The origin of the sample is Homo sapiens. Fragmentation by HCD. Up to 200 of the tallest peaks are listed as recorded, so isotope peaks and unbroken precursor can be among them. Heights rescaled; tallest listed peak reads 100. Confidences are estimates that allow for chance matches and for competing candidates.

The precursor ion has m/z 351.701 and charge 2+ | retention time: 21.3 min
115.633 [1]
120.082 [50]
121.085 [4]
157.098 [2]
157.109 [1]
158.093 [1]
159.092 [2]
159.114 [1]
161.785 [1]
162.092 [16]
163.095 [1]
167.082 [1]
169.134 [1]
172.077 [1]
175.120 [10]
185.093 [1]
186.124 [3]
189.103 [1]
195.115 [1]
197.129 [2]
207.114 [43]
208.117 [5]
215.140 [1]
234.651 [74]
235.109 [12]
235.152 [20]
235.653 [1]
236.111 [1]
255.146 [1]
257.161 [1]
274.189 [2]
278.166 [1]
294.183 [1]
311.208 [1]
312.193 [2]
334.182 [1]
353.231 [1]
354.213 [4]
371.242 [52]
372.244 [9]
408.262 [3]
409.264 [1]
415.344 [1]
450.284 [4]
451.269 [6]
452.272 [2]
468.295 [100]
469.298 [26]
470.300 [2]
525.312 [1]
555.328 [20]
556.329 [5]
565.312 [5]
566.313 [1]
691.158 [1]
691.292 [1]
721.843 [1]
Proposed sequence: FSPPVR
Posterior probability: 99%
Calculated mass: 701.3861 Da | Explained intensity: 92% | Residues the ladder does not order: none
Identified fragments: y1 (175.12), y2 (274.19), y3 (371.24), y4 (468.30), y4^2 (234.65), y5 (555.33), y5^2 (278.17), b2 (235.11), y1-H2O (157.11), y1-NH3 (158.09), y2-NH3 (257.16), y3-H2O (353.23), y3-NH3 (354.21), y4-H2O (450.28), y4-NH3 (451.27), a2 (207.11), SP-CO internal (157.10), SP-H2O internal (167.08), PV-CO internal (169.13), SP internal (185.09), PP internal (195.12), PV internal (197.13), PPV internal (294.18), F immonium (120.08), F immonium 13C (121.09), a2 13C (208.12), y4^2 13C (235.15), y4^2 13C2 (235.65), b2 13C (236.11), y3 13C (372.24), y4-NH3 13C (452.27), y4 13C (469.30), y4 13C2 (470.30), y5 13C (556.33)